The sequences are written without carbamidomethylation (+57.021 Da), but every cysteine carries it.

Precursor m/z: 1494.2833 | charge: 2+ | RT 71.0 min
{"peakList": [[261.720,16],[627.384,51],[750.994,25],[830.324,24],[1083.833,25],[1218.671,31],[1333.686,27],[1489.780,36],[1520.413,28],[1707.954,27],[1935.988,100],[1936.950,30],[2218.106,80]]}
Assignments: 627.384 (y5); 1218.671 (y10); 1333.686 (y11); 1489.780 (y13); 1935.988 (y16); 2218.106 (y19)
Putative peptide: TIAVTVANPANPWYGVDFETTIPELIR
Confidence in the match: 0.60
Close rivals: something else, 0.40
Measured neutral mass: 2986.552 Da

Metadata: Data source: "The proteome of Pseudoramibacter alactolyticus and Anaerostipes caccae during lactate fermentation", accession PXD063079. The study's record names Anaerostipes caccae and Pseudoramibacter alactolyticus. Peptides were generated by digestion with trypsin. Tandem mass spectra were obtained on Q Exactive by means of HCD fragmentation.